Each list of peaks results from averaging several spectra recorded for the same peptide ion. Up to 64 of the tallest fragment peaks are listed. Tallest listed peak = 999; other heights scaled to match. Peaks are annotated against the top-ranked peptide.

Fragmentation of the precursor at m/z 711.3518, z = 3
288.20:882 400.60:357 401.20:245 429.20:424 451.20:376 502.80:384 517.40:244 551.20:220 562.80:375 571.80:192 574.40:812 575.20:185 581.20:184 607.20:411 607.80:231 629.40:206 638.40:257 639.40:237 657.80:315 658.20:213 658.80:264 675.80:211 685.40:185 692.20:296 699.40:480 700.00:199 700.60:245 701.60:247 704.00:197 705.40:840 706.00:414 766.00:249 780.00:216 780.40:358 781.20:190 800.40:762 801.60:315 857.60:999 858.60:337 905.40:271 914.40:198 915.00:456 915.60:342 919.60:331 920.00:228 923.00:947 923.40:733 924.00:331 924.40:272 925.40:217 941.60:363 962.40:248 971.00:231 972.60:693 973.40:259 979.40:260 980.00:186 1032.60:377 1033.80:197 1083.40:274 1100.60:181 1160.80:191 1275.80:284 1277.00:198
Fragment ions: 288.20 is y2 +IR, 517.40 is y4 +ND, 574.40 is y5 +G, 800.40 is y7 +PE, 857.60 is y8 +G, 972.60 is y9 +D, 1100.60 is y10 +Q, 551.20 is y10++, 607.20 is y11++ +L, 941.60 is y17++, 919.60 is b8, 1032.60 is b9 +L, 1160.80 is b10 +Q, 581.20 is b10++, 1275.80 is b11 +D, 638.40 is b11++, 780.00 is b14++ +GPE, 923.00 is b17++ +GND, 979.40 is b18++ +I, 685.40 is y6-H2O, 629.40 is b11-H2O++, 705.40 is precursor-H2O+++, 801.60 is y7 13C, 858.60 is y8 13C, 973.40 is y9 13C, 1277.00 is b11 13C
Candidate sequences:
* IHFLGTSYLQDGPEGNDIR | 0.99
Modifications: none
Elemental formula: C94H142N26O31
Matched intensity: 50%
Bond coverage: 10 of 18
Residues whose order the peaks leave open: I1-H2, F3-Y8, P13-E14, N16-D17

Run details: Sample: Danio rerio. Fragmentation = CID. MS2 resolution: low (0.5 m/z tolerance).